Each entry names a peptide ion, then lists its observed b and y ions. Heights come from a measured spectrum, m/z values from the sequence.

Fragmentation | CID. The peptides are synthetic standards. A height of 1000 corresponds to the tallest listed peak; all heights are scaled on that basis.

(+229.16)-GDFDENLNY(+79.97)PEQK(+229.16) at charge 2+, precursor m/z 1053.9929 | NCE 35
376.276 <190> "y1"
402.219 <260> "b2"
504.334 <210> "y2"
544.255 <10> "y6(2+)"
549.287 <80> "b3"
633.377 <30> "y3"
657.818 <10> "y8(2+)"
664.314 <980> "b4"
730.430 <1000> "y4"
779.853 <20> "y10(2+)"
793.357 <290> "b5"
853.387 <10> "y11(2+)"
907.399 <230> "b6"
910.901 <20> "y12(2+)"
973.459 <300> "y5"
1020.484 <310> "b7"
1087.502 <210> "y6"
1134.526 <310> "b8"
1200.586 <150> "y7"
1314.629 <180> "y8"
1377.556 <560> "b9"
1443.672 <140> "y9"
1474.609 <10> "b10"
1558.699 <50> "y10"
1603.651 <80> "b11"
1705.767 <160> "y11"
1731.710 <100> "b12"
1820.794 <20> "y12"

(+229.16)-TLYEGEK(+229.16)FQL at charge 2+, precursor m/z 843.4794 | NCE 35
331.218 <100> "b1"
444.302 <150> "b2"
607.365 <150> "b3"
640.369 <310> "b7(2+)"
713.903 <290> "b8(2+)"
736.408 <330> "b4"
764.487 <370> "y4"
777.932 <1000> "b9(2+)"
793.429 <50> "b5"
893.529 <40> "y5"
922.472 <180> "b6"
950.551 <360> "y6"
1079.593 <190> "y7"
1242.657 <250> "y8"
1279.730 <20> "b7"
1355.741 <160> "y9"
1426.798 <20> "b8"

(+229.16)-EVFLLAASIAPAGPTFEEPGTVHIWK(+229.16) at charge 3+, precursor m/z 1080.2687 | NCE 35
359.213 <30> "b1"
376.276 <60> "y1"
406.753 <30> "y4(2+)"
456.287 <10> "y5(2+)"
458.281 <50> "b2"
562.355 <200> "y2"
583.848 <210> "y8(2+)"
605.350 <120> "b3"
648.369 <10> "y9(2+)"
675.439 <100> "y3"
712.890 <10> "y10(2+)"
718.434 <270> "b4"
786.425 <30> "y11(2+)"
812.498 <190> "y4"
831.518 <280> "b5"
836.948 <20> "y12(2+)"
885.475 <250> "y13(2+)"
902.555 <270> "b6"
911.566 <60> "y5"
913.986 <180> "y14(2+)"
949.504 <50> "y15(2+)"
973.592 <380> "b7"
998.031 <1000> "y16(2+)"
1012.614 <40> "y6"
1033.549 <370> "y17(2+)"
1060.624 <160> "b8"
1069.636 <20> "y7"
1133.607 <120> "y19(2+)"
1166.688 <490> "y8"
1169.126 <90> "y20(2+)"
1173.708 <50> "b9"
1204.644 <100> "y21(2+)"
1244.745 <820> "b10"
1261.186 <30> "y22(2+)"
1282.684 <60> "b23(2+)"
1295.731 <100> "y9"
1317.728 <10> "y23(2+)"
1339.226 <70> "b24(2+)"
1341.798 <10> "b11"
1391.262 <40> "y24(2+)"
1412.835 <50> "b12"
1424.774 <110> "y10"
1432.265 <60> "b25(2+)"
1440.797 <10> "y25(2+)"
1469.857 <60> "b13"
1571.842 <50> "y11"
1672.890 <10> "y12"
1769.942 <100> "y13"
1826.964 <40> "y14"
1898.001 <10> "y15"
1944.068 <20> "b17"
1995.054 <170> "y16"

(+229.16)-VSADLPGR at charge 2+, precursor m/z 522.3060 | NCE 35
175.119 <40> "y1"
329.239 <150> "b1"
416.271 <30> "b2"
442.277 <1000> "y4"
487.308 <30> "b3"
557.304 <10> "y5"
602.335 <930> "b4"
628.341 <20> "y6"
715.419 <330> "b5"
869.493 <50> "b7"

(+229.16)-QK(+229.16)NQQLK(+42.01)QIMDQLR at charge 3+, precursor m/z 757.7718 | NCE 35
288.203 <20> "y2"
358.229 <70> "b1"
415.268 <90> "b3(2+)"
416.262 <460> "y3"
479.298 <140> "b4(2+)"
531.289 <100> "y4"
537.292 <30> "y8(2+)"
543.327 <670> "b5(2+)"
599.869 <450> "b6(2+)"
657.864 <10> "y10(2+)"
662.329 <260> "y5"
684.922 <730> "b7(2+)"
715.487 <40> "b2"
721.893 <20> "y11(2+)"
748.951 <320> "b8(2+)"
775.413 <260> "y6"
805.493 <430> "b9(2+)"
829.530 <60> "b3"
871.013 <150> "b10(2+)"
903.472 <240> "y7"
928.527 <1000> "b11(2+)"
957.588 <220> "b4"
992.556 <180> "b12(2+)"
1049.098 <160> "b13(2+)"
1073.577 <300> "y8"
1085.647 <80> "b5"
1186.661 <150> "y9"
1198.731 <60> "b6"
1314.720 <50> "y10"
1368.836 <30> "b7"
1442.778 <20> "y11"
1556.821 <10> "y12"

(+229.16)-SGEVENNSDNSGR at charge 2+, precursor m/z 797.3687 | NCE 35
317.202 <100> "b1"
319.172 <130> "y3"
374.224 <20> "b2"
375.162 <20> "y7(2+)"
433.215 <1000> "y4"
503.266 <480> "b3"
546.239 <20> "y10(2+)"
548.242 <10> "y5"
602.335 <320> "b4"
635.274 <110> "y6"
639.271 <20> "y12(2+)"
731.377 <670> "b5"
749.317 <490> "y7"
845.420 <130> "b6"
863.360 <410> "y8"
959.463 <120> "b7"
992.403 <100> "y9"
1046.495 <170> "b8"
1091.471 <490> "y10"
1161.522 <910> "b9"
1220.514 <50> "y11"
1275.565 <190> "b10"
1277.535 <220> "y12"
1362.597 <90> "b11"
1419.619 <90> "b12"

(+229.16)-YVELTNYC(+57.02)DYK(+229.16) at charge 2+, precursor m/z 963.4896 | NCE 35
376.276 <130> "y1"
393.234 <270> "b1"
492.302 <170> "b2"
539.339 <1000> "y2"
621.345 <530> "b3"
654.366 <80> "y3"
734.429 <300> "b4"
814.397 <220> "y4"
835.476 <180> "b5"
977.460 <130> "y5"
1091.503 <230> "y6"
1112.583 <220> "b7"
1192.551 <320> "y7"
1272.613 <70> "b8"
1305.635 <250> "y8"
1387.640 <660> "b9"
1434.677 <250> "y9"
1533.746 <230> "y10"
1550.703 <90> "b10"

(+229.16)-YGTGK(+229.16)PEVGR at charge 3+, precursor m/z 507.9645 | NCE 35
175.119 <70> "y1"
230.629 <120> "y4(2+)"
232.140 <10> "y2"
331.209 <280> "y3"
393.234 <60> "b1"
450.255 <30> "b2"
457.785 <20> "y6(2+)"
460.251 <10> "y4"
483.295 <320> "b5(2+)"
486.295 <70> "y7(2+)"
531.821 <20> "b6(2+)"
536.819 <20> "y8(2+)"
551.303 <20> "b3"
557.304 <120> "y5"
565.330 <200> "y9(2+)"
596.342 <1000> "b7(2+)"
608.324 <30> "b4"
645.877 <210> "b8(2+)"
674.387 <370> "b9(2+)"

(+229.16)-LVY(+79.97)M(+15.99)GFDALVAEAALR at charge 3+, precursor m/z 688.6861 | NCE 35
215.642 <54> "y4(2+)"
288.203 <268> "y2"
315.682 <71> "y6(2+)"
343.254 <125> "b1"
359.240 <250> "y3"
421.758 <54> "y8(2+)"
430.277 <232> "y4"
442.323 <125> "b2"
457.277 <54> "y9(2+)"
514.790 <125> "y10(2+)"
559.320 <554> "y5"
588.325 <268> "y11(2+)"
616.835 <161> "y12(2+)"
630.357 <1000> "y6"
729.425 <589> "y7"
811.868 <54> "y14(2+)"
832.388 <89> "b4"
842.509 <179> "y8"
861.402 <71> "y15(2+)"
889.409 <821> "b5"
913.547 <89> "y9"
1028.573 <54> "y10"
1036.478 <54> "b6"
1151.505 <54> "b7"
1222.542 <89> "b8"
1335.626 <36> "b9"
1434.694 <18> "b10"

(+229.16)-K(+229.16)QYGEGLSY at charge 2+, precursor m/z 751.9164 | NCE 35
269.113 <20> "y2"
439.219 <60> "y4"
468.289 <70> "b4(2+)"
532.811 <610> "b5(2+)"
561.321 <750> "b6(2+)"
587.428 <70> "b1"
617.863 <1000> "b7(2+)"
625.283 <10> "y6"
661.379 <980> "b8(2+)"
715.487 <80> "b2"
788.346 <10> "y7"
878.550 <60> "b3"
916.405 <10> "y8"
935.571 <50> "b4"
1064.614 <50> "b5"
1121.635 <40> "b6"
1234.720 <50> "b7"